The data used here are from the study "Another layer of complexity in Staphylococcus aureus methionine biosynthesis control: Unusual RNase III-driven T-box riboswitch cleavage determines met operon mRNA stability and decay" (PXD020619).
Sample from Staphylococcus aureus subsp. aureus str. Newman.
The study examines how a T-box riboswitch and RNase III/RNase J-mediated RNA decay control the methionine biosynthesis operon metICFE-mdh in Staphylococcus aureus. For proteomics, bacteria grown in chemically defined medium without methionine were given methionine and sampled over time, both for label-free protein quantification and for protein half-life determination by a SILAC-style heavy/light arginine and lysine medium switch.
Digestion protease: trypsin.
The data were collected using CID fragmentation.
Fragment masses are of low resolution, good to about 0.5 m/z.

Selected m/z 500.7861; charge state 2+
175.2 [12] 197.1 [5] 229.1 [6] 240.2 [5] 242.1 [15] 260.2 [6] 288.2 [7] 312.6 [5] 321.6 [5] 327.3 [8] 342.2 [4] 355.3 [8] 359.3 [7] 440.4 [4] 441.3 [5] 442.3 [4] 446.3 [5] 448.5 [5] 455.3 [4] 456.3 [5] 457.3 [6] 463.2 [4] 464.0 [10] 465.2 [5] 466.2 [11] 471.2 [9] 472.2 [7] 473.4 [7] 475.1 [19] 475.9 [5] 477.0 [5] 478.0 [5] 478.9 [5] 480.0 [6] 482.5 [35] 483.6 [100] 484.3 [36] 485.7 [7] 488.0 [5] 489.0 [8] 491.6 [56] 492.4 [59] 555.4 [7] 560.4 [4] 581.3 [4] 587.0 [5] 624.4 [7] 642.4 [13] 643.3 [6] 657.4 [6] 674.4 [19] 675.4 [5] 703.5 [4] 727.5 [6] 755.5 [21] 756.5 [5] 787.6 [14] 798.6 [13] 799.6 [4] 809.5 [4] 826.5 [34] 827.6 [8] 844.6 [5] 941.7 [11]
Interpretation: [Carbamidomethyl]-RLNNSLAR, likely, 70%; none of these, unlikely, 30%
Neutral mass: 999.558 Da
Fragment matches:
175.2 [12] [y1] 197.1 [5] [unassigned] 229.1 [6] [unassigned] 240.2 [5] [unassigned] 242.1 [15] [unassigned] 260.2 [6] [unassigned] 288.2 [7] [unassigned] 312.6 [5] [unassigned] 321.6 [5] [unassigned] 327.3 [8] [b2] 342.2 [4] [y3-NH3] 355.3 [8] [unassigned] 359.3 [7] [y3] 440.4 [4] [unassigned] 441.3 [5] [b3] 442.3 [4] [unassigned] 446.3 [5] [y4] 448.5 [5] [unassigned] 455.3 [4] [unassigned] 456.3 [5] [unassigned] 457.3 [6] [unassigned] 463.2 [4] [unassigned] 464.0 [10] [unassigned] 465.2 [5] [unassigned] 466.2 [11] [unassigned] 471.2 [9] [unassigned] 472.2 [7] [unassigned] 473.4 [7] [unassigned] 475.1 [19] [unassigned] 475.9 [5] [unassigned] 477.0 [5] [unassigned] 478.0 [5] [unassigned] 478.9 [5] [unassigned] 480.0 [6] [unassigned] 482.5 [35] [unassigned] 483.6 [100] [unassigned] 484.3 [36] [unassigned] 485.7 [7] [unassigned] 488.0 [5] [unassigned] 489.0 [8] [unassigned] 491.6 [56] [parent-H2O++] 492.4 [59] [unassigned] 555.4 [7] [b4] 560.4 [4] [y5] 581.3 [4] [unassigned] 587.0 [5] [unassigned] 624.4 [7] [b5-H2O] 642.4 [13] [b5] 643.3 [6] [b5 13C] 657.4 [6] [y6-NH3] 674.4 [19] [y6] 675.4 [5] [y6 13C] 703.5 [4] [unassigned] 727.5 [6] [a6] 755.5 [21] [b6] 756.5 [5] [b6 13C] 787.6 [14] [y7] 798.6 [13] [a7] 799.6 [4] [unassigned] 809.5 [4] [b7-NH3] 826.5 [34] [b7] 827.6 [8] [b7 13C] 844.6 [5] [unassigned] 941.7 [11] [unassigned]